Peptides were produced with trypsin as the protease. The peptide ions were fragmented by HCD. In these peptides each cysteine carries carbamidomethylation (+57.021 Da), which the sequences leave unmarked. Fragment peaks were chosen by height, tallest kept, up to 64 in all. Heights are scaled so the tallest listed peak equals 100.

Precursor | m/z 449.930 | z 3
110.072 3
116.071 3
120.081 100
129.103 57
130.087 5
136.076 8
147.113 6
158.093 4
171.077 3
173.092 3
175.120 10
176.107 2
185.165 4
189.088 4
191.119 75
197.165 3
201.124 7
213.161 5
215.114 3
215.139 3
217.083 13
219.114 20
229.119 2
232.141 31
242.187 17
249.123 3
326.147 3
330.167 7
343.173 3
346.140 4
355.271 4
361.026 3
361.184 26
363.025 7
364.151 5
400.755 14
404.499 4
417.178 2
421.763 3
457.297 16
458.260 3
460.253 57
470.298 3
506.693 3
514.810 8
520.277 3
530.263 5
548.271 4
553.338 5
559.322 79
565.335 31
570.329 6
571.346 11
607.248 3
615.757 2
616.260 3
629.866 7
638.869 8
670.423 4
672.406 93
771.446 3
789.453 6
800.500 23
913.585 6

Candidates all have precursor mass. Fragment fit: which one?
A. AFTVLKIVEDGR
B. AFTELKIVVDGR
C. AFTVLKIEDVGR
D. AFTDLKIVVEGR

D

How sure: firm, 99%
Marked peaks:
- Imm-F, 120.081
- y1-NH3, 158.093
- y1, 175.120
- int(IV-CO), 185.165
- int(TD-CO), 189.088
- a2, 191.119
- int(DL-CO), 201.124
- int(IV), 213.161
- y2-NH3, 215.114
- int(TD), 217.083
- b2, 219.114
- int(DL), 229.119
- y2, 232.141
- int(LK), 242.187
- int(FT), 249.123
- int(TDL), 330.167
- y3-H2O, 343.173
- int(FTD-H2O), 346.140
- int(LKI), 355.271
- y3, 361.184
- int(FTD), 364.151
- y7++, 400.755
- b4-H2O, 417.178
- y8++, 457.297
- int(TDLK), 458.260
- y4, 460.253
- int(DLKI), 470.298
- y9++, 514.810
- a5, 520.277
- b5-H2O, 530.263
- b5, 548.271
- y5, 559.322
- y10++, 565.335
- y11-H2O++, 629.866
- y11++, 638.869
- y6, 672.406
- b7-H2O, 771.446
- b7, 789.453
- y7, 800.500
- y8, 913.585